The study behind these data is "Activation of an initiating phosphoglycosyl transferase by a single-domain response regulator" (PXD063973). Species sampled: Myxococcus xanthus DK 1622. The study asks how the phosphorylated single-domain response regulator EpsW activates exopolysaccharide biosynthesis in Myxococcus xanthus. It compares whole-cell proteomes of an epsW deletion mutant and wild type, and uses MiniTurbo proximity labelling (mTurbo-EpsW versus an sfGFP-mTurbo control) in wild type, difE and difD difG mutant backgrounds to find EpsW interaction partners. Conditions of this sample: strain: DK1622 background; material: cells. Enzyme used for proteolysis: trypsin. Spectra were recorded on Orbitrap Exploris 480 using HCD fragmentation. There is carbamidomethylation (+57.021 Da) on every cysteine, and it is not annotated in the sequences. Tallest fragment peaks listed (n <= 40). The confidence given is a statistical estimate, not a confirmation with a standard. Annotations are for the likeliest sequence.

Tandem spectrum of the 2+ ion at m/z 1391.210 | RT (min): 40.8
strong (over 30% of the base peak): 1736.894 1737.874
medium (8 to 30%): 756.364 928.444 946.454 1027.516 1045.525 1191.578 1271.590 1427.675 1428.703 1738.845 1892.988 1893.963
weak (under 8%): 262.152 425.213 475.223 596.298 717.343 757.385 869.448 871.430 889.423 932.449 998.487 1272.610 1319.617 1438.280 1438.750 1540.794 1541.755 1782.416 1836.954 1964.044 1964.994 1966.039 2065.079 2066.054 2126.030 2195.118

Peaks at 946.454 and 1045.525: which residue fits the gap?
The gap is 99.071, which matches valine (V), residue mass 99.068.

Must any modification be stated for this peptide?
No, none.

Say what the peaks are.
262.152  y2
425.213  y3
756.364  y6
869.448  y7
998.487  y8
1271.590  y11
1427.675  y13
1540.794  y14
1736.894  y16
1892.988  y18
1964.044  y19
2065.079  y20
475.223  b4
717.343  b6
889.423  b8
946.454  b9
1045.525  b10
871.430  b8-H2O
928.444  b9-H2O
1027.516  b10-H2O

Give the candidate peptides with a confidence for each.
1) TMELLETAGVPVIGVGTDELPSFYSR	0.99

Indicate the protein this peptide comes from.
Pseudouridine-5'-phosphate glycosidase (psuG, Q1D739), residues 166 to 191.

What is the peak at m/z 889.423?
The ion b8 gives the peak at m/z 889.423; it corresponds to the first 8 residues (TMELLETA), charge 1+.